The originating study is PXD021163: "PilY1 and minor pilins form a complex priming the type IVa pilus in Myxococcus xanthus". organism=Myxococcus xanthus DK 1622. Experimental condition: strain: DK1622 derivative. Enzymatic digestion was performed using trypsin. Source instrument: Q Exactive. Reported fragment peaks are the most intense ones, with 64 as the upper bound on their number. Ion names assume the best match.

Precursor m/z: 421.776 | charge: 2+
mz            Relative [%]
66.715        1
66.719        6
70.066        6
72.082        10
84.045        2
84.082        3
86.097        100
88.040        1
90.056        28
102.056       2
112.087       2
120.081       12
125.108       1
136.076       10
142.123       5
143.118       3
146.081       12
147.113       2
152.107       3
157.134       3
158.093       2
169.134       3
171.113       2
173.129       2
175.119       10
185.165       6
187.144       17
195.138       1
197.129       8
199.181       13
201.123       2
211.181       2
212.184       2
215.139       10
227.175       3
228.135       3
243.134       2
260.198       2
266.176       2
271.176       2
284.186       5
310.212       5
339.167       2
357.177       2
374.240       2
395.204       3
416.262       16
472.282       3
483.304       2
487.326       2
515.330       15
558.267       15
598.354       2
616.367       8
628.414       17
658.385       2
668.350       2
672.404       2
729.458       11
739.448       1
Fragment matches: [(72.08, "immonium V"), (86.10, "immonium L/I"), (112.09, "immonium R-NH3"), (158.09, "y1-NH3"), (175.12, "y1"), (187.14, "a2"), (197.13, "b2-H2O"), (215.14, "b2"), (228.14, "int VGA"), (271.18, "y2-NH3"), (310.21, "b3-H2O"), (416.26, "y4"), (515.33, "y5"), (628.41, "y6"), (729.46, "y7")]
Possible peptides:
1) LTLVGALR [very high]
PTMs: none | Chemical formula: C38H71N11O10 | Cleavages seen: 5 of 7 | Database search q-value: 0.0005 | Source protein: TonB-dependent receptor (MXAN_4746, Q1D365) | Organism: Myxococcus xanthus | Observed mass: 841.537 Da